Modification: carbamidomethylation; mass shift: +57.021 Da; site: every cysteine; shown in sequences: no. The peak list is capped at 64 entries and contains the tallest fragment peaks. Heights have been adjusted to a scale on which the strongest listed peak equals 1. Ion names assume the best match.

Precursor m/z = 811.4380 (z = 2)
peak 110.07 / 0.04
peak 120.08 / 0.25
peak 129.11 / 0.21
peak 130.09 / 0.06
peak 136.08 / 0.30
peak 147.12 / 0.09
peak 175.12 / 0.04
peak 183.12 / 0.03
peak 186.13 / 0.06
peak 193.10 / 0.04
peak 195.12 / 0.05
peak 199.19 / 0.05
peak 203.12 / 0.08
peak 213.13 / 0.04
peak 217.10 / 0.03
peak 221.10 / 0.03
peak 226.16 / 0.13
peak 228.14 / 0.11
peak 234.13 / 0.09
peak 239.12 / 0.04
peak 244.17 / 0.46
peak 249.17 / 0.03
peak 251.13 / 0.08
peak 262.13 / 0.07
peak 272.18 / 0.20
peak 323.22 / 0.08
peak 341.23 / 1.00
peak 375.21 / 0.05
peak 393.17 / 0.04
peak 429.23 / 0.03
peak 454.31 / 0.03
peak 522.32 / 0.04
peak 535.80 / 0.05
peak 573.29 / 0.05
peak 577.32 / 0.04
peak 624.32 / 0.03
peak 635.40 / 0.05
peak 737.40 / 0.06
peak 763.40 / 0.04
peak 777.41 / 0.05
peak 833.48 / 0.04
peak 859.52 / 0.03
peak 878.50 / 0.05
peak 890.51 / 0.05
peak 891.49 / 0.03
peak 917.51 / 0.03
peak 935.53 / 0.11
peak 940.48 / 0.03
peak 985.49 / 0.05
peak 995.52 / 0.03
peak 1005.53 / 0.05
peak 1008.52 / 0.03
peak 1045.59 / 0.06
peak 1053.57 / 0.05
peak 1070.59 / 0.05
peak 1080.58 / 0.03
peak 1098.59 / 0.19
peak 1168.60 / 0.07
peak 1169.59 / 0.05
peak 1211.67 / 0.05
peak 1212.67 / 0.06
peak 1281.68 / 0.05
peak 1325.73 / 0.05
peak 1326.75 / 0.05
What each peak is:
1212.67 → y10-H2O
First choice: LDYGKWELYIPPK
Assignment confidence: about even
Could also be: EVALERFRVIM(ox)DK (less likely)
More than one sequence is compatible with the scan.

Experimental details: The sample material stems from Homo sapiens. Proteolytic enzyme: trypsin. The technique used to fragment the peptides was HCD.